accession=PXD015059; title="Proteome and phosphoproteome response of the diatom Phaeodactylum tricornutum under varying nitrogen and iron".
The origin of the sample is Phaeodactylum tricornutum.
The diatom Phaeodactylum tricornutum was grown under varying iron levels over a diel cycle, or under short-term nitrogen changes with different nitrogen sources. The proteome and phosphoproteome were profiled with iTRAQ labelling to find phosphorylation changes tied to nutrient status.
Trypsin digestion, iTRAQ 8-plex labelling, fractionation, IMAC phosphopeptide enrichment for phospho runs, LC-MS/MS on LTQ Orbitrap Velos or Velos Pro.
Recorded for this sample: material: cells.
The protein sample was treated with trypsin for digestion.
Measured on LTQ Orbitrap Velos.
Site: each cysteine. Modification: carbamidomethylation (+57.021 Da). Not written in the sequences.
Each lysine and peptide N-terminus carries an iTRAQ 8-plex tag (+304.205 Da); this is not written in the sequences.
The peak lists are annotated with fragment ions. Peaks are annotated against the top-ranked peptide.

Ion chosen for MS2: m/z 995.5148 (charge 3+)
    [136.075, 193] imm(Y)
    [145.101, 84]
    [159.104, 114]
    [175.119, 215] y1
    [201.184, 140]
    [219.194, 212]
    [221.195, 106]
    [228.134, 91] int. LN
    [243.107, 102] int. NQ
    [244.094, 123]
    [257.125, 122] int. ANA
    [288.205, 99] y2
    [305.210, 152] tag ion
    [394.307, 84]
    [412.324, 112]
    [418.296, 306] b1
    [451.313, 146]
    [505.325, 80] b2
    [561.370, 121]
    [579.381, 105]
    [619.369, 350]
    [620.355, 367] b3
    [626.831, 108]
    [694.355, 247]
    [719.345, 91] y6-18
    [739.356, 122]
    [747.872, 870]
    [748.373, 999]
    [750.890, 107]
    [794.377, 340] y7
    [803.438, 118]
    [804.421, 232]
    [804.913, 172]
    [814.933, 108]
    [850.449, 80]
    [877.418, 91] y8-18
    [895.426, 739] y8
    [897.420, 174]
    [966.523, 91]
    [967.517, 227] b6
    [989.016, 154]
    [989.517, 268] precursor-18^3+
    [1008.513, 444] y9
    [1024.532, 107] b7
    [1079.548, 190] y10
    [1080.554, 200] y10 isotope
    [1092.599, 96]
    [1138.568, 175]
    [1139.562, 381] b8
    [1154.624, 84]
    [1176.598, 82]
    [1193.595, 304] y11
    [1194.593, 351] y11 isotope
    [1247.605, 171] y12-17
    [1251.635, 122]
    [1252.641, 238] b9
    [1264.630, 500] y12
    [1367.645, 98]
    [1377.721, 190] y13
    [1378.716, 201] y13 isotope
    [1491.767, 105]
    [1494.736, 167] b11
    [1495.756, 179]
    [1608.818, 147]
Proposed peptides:
1. LSN(+0.98)PSYGDLNQLIANAITGTTCSLR (90%)
Mass error: -0.1 ppm; Explained intensity: 52%; Cleavages seen: 17 of 24; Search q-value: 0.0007; Measured neutral mass: 2983.523 Da; Order taken from the database: P4-Y6, N10-Q11, G19-S23